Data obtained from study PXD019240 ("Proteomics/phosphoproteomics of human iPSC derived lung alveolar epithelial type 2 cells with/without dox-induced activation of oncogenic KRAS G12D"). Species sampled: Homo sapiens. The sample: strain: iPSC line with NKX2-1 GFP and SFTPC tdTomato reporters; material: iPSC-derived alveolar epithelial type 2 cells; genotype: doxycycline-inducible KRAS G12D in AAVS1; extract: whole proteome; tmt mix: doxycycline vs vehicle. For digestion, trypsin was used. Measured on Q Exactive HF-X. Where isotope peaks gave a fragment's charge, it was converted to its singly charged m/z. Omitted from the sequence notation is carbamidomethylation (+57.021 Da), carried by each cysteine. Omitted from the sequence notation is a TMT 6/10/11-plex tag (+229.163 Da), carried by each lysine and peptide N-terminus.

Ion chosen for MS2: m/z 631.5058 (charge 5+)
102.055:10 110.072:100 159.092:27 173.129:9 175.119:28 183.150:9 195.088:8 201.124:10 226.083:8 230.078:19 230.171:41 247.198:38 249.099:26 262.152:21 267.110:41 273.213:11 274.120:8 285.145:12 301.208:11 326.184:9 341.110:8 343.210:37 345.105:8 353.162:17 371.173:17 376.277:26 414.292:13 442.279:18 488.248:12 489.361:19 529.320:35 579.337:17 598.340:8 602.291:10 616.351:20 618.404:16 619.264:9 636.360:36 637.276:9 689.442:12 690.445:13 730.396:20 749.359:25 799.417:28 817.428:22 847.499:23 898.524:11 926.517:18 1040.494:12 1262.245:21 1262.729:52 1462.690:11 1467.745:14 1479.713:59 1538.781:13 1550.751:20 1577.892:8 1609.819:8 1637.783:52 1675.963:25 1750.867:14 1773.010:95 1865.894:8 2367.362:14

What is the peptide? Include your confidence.
ALDSNSLENDDLSAPGREPGHFNPESR 0.99

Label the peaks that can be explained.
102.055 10 Imm-E
110.072 100 Imm-H
159.092 27 none
173.129 9 none
175.119 28 y(1)
183.150 9 none
195.088 8 none
201.124 10 none
226.083 8 none
230.078 19 none
230.171 41 intact tag
247.198 38 none
249.099 26 none
262.152 21 y(2)
267.110 41 none
273.213 11 a(1)
274.120 8 none
285.145 12 none
301.208 11 b(1)
326.184 9 none
341.110 8 none
343.210 37 none
345.105 8 internal-NDD
353.162 17 none
371.173 17 none
376.277 26 none
414.292 13 b(2)
442.279 18 none
488.248 12 y(4)
489.361 19 none
529.320 35 b(3)
579.337 17 none
598.340 8 b(4)-H2O
602.291 10 y(5)
616.351 20 b(4)
618.404 16 none
619.264 9 none
636.360 36 none
637.276 9 none
689.442 12 none
690.445 13 none
730.396 20 b(5)
749.359 25 y(6)
799.417 28 b(6)-H2O
817.428 22 b(6)
847.499 23 none
898.524 11 none
926.517 18 none
1040.494 12 y(9)
1262.245 21 none
1262.729 52 none
1462.690 11 y(13)-NH3
1467.745 14 none
1479.713 59 y(13)
1538.781 13 none
1550.751 20 y(14)
1577.892 8 none
1609.819 8 none
1637.783 52 y(15)
1675.963 25 none
1750.867 14 y(16)
1773.010 95 none
1865.894 8 y(17)
2367.362 14 none

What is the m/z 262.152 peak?
The signal at m/z 262.152 is annotated y(2): the last 2 residues (SR), charge 1+.